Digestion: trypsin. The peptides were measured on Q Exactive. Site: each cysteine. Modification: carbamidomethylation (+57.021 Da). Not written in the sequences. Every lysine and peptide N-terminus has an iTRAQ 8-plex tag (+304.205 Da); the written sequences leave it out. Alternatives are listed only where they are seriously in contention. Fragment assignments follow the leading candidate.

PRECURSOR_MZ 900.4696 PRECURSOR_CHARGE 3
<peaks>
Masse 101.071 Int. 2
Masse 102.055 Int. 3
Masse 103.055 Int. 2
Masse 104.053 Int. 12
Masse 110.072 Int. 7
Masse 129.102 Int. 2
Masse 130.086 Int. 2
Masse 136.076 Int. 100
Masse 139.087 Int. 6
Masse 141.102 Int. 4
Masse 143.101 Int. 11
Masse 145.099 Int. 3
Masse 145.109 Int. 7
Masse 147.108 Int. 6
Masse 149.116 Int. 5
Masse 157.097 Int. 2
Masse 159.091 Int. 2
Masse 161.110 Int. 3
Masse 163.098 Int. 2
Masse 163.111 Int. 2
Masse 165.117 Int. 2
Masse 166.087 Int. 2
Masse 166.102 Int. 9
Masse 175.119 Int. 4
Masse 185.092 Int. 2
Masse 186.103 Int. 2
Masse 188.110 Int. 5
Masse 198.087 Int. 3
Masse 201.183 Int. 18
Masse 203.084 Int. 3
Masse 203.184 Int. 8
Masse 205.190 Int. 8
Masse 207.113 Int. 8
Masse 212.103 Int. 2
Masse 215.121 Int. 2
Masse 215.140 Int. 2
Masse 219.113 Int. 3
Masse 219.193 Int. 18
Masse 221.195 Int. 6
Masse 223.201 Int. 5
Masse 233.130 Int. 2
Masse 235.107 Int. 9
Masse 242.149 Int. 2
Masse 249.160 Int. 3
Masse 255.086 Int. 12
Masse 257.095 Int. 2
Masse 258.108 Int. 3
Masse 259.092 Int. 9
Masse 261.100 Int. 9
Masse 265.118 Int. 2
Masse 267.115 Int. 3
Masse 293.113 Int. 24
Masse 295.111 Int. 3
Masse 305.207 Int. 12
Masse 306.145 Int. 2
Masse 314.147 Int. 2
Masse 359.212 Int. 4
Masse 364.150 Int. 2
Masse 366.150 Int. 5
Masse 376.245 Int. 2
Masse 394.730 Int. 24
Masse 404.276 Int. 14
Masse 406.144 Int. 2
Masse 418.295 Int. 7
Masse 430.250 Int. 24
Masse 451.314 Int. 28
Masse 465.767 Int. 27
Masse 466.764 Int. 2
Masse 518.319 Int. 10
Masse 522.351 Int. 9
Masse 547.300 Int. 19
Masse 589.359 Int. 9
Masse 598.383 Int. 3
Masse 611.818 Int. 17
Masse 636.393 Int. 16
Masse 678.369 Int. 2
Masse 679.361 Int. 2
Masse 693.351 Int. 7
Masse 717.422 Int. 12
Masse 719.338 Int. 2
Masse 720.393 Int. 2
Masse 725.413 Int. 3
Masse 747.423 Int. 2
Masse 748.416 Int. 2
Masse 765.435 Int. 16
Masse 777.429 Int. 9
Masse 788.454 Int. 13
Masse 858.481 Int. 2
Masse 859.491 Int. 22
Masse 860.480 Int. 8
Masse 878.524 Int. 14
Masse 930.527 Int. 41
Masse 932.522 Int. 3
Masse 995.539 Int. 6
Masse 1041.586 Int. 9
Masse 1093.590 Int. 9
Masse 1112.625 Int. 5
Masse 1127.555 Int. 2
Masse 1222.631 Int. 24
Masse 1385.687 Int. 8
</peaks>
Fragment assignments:
101.071  imm Q
102.055  imm E
104.053  imm M
136.076  imm Y
203.084  internal MA
207.113  internal AY-CO
235.107  internal AY
265.118  internal YE-CO
267.115  internal YM-CO
293.113  internal YE
295.111  internal YM
306.145  internal AAY
314.147  internal NAQ
364.150  internal AYE
404.276  b1
451.314  y1
518.319  b2
522.351  y2
589.359  b3
636.393  y3
717.422  b4
747.423  y4-H2O
748.416  y4-NH3
765.435  y4
788.454  b5
859.491  b6
878.524  y5
930.527  b7
1041.586  y6
1093.590  b8
1112.625  y7
1222.631  b9
1385.687  b10
Best hit: VNAQAAAYEYMAAYIENAK 99%
Mods: only the fixed ones
Chemical formula: C107[13C]14H187N29[15N]2O36S
Explained intensity: 52%
Backbone bonds with an ion: 17 of 18
Residues the ladder does not order: M11-A12